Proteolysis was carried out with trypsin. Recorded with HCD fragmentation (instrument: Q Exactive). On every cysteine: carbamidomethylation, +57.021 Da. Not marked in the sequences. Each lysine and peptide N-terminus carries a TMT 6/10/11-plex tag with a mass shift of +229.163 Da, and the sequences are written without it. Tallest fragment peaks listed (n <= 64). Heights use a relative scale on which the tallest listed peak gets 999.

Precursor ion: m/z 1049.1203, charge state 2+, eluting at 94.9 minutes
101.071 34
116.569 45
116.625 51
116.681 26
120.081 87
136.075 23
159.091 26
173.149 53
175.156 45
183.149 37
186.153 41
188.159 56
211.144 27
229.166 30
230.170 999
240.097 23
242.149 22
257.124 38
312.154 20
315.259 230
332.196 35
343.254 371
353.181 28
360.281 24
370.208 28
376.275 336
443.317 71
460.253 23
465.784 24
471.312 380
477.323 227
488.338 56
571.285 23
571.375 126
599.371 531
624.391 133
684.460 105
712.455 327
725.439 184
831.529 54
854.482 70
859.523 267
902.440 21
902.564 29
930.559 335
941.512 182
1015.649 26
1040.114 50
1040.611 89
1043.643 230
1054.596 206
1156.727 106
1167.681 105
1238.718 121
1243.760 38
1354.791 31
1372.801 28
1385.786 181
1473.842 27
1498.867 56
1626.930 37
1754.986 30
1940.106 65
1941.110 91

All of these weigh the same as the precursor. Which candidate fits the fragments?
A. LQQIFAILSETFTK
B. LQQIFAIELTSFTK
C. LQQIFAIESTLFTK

A, that is, LQQIFAILSETFTK.

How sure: firm
Ions assigned: 101.071 = imm. Q, 120.081 = imm. F, 230.170 = cleaved tag, 242.149 = int. QI, 257.124 = int. QQ, 315.259 = a1, 332.196 = int. IFA, 343.254 = b1, 370.208 = int. QQI, 376.275 = y1, 443.317 = a2, 460.253 = int. QIFA, 471.312 = b2, 477.323 = y2, 571.375 = a3, 599.371 = b3, 624.391 = y3, 684.460 = a4, 712.455 = b4, 725.439 = y4, 831.529 = a5, 854.482 = y5, 859.523 = b5, 902.564 = a6, 930.559 = b6, 941.512 = y6, 1015.649 = a7, 1040.114 = precursor-H2O++, 1040.611 = precursor-NH3++, 1043.643 = b7, 1054.596 = y7, 1156.727 = b8, 1167.681 = y8, 1238.718 = y9, 1243.760 = b9, 1354.791 = b10-H2O, 1372.801 = b10, 1385.786 = y10, 1473.842 = b11, 1498.867 = y11, 1626.930 = y12, 1754.986 = y13